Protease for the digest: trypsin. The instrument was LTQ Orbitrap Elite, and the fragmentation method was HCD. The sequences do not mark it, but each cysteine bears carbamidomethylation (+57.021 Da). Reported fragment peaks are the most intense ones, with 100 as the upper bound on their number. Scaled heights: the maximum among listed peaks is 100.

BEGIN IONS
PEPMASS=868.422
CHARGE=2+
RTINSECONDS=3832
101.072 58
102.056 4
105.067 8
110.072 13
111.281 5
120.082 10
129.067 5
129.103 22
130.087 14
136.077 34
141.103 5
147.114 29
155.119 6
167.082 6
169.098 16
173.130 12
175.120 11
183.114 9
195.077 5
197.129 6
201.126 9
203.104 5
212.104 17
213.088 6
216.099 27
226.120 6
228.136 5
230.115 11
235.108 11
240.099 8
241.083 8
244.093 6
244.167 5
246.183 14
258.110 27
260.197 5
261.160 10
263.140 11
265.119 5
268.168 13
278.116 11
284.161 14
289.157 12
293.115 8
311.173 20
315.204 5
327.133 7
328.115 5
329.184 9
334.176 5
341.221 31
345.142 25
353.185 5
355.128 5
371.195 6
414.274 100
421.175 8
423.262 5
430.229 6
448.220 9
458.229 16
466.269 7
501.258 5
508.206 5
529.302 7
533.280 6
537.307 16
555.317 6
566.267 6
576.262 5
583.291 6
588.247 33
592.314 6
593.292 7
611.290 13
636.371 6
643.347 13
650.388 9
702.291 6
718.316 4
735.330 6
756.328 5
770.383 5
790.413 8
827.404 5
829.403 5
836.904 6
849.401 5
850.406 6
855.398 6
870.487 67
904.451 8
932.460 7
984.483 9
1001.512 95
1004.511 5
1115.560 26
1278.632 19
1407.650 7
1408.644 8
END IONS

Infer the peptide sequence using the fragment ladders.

Precursor (2+) at m/z 868.422: neutral mass 1734.829 Da.

Series: y; read from: C-terminus; start: water plus a proton (19.018):
y1 147.114: +128.096 = K
y2 246.183: +99.069 = V
y4 414.274: +168.091 = a gap, perhaps A + P
y5 529.302: +115.028 = D
y6 643.347: +114.045 = N
y7 790.413: +147.066 = F
y8 904.451: +114.038 = N
y9 1001.512: +97.061 = P
y10 1115.560: +114.048 = N
y11 1278.632: +163.072 = Y
Last y -> MH+ (whole peptide): 457.20 = residues not identified by this step

b series from the N-terminal end, starting value H+ (1.007):
b2 201.126: +200.119 = a gap, perhaps L/I + S, or T + V
b3 329.184: +128.058 = Q
b4 458.229: +129.045 = E
b6 735.330: +277.101 = a gap, perhaps N + Y

These singly charged ions give only part of the sequence: <gap 200.119>QEYNPNFND<gap 168.091>VK.

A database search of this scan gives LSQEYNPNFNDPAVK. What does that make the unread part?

200.119 = LS (calculated 200.116)
168.091 = PA (calculated 168.090)
Total: 1734.821 Da calculated, 1734.829 Da from the precursor.

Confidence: 0.99
Fragment assignments: [(147.114, "y1"), (246.183, "y2"), (414.274, "y4"), (529.302, "y5"), (643.347, "y6"), (790.413, "y7"), (904.451, "y8"), (1001.512, "y9"), (501.258, "y9^2+"), (1115.560, "y10"), (1278.632, "y11"), (1407.650, "y12"), (201.126, "b2"), (329.184, "b3"), (458.229, "b4"), (735.330, "b6"), (129.103, "y1-H2O"), (130.087, "y1-NH3"), (984.483, "y9-NH3"), (183.114, "b2-H2O"), (311.173, "b3-H2O"), (718.316, "b6-NH3"), (173.130, "a2"), (430.229, "a4"), (268.168, "int. PAV"), (327.133, "int. NDP"), (345.142, "int. SQE"), (421.175, "int. QEY"), (508.206, "int. SQEY"), (588.247, "int. PNFND"), (101.072, "immonium Q"), (102.056, "immonium E"), (120.082, "immonium F"), (136.077, "immonium Y"), (1408.644, "y12 iso1")]